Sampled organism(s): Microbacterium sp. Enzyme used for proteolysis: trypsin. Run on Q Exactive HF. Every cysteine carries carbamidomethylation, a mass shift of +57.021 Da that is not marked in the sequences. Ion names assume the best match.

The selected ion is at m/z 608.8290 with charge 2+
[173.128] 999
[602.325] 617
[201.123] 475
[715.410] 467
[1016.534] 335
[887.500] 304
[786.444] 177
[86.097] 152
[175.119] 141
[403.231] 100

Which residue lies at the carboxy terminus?
R (arginine).

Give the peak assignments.
mz,ion
175.12,y1 +R
403.23,y3 +ID
602.33,y5 +AQ
715.41,y6 +L
786.44,y7 +A
887.50,y8 +T
1016.53,y9 +E
201.12,b2 +SL
173.13,a2
86.10,Imm-L/I

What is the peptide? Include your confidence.
SLETALAQIDR
Match confidence: 0.99
Could also be: n/a

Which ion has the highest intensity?
You are looking at a2 at m/z 173.128, which corresponds to the first 2 residues (SL), charge 1+, minus CO.

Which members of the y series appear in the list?
y1, y3, y5, y6, y7, y8 and y9.

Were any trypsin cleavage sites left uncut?
None.